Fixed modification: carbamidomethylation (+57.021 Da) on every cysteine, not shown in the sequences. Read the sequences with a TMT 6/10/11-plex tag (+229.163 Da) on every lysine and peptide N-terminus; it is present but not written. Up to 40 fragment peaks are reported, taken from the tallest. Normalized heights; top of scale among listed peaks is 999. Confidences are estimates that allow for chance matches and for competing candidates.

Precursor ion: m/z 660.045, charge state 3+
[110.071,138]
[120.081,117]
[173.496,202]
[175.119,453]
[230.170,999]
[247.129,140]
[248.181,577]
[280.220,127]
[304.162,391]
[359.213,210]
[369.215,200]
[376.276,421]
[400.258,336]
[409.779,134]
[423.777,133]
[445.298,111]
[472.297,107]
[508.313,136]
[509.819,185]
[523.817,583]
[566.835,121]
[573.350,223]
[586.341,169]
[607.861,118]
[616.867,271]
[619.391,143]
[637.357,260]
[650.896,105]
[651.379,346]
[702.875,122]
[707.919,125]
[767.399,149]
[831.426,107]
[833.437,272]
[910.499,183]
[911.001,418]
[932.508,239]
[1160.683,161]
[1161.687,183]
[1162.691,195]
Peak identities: 175.119 y1 +R, 304.162 y2 +E, 833.437 y7, 932.508 y8 +V, 423.777 b4^2, 523.817 b6^2 +AE, 573.350 b7^2 +V, 616.867 b8^2 +S, 607.861 b8-H2O^2, 651.379 b9-H2O^2, 707.919 b10-H2O^2, 230.170 cleaved tag
ID: KTGTAEVSSILEER
How sure: 0.90
Elemental formula: C79[13C]8H150N20[15N]2O29
Calculated mass: 1977.1148 Da
Bonds covered: 6 of 13
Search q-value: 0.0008

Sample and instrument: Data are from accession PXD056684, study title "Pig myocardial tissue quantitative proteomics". Organism of origin: Sus scrofa domesticus. Recorded for this sample: strain: Large White; material: myocardial tissue. The enzyme used for digestion was trypsin. MS2 spectra: HCD, acquired on Orbitrap Fusion.